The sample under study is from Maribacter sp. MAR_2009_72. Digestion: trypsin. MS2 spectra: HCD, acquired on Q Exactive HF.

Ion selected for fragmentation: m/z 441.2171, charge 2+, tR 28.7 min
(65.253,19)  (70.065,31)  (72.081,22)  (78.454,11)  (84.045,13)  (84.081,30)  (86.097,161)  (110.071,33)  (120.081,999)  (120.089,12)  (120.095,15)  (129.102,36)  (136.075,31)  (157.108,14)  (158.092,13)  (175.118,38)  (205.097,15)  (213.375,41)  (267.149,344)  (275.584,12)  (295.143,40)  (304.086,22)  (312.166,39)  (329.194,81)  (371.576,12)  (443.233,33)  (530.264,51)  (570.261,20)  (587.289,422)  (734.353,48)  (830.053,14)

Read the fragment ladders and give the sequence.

The precursor appears at m/z 441.2171 with charge 2+; its neutral mass is 880.420 Da.

y series, reading in from the C-terminus, initial value water plus a proton (19.018):
y1 175.118: +156.100 = R
y3 329.194: +154.076 = a gap that fits G + P (order open)
y4 443.233: +114.039 = N
y5 530.264: +87.031 = S
y6 587.289: +57.025 = G
y7 734.353: +147.064 = F
Last y ion to MH+: 147.07 = F

Together the steps give FFGSN<gap 154.076>R, with each open stretch written as its mass.

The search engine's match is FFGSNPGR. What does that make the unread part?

PG accounts for the 154.076 gap (calc. 154.074).
Total: 880.419 Da calculated, 880.420 Da from the precursor.

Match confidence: very high
Peak assignments: imm(P) (70.065) | imm(F) (120.081) | y1-H2O (157.108) | y1-NH3 (158.092) | y1 (175.118) | int(FG) (205.097) | a2 (267.149) | b2 (295.143) | y3-NH3 (312.166) | y3 (329.194) | y4 (443.233) | y5 (530.264) | y6-NH3 (570.261) | y6 (587.289) | y7 (734.353)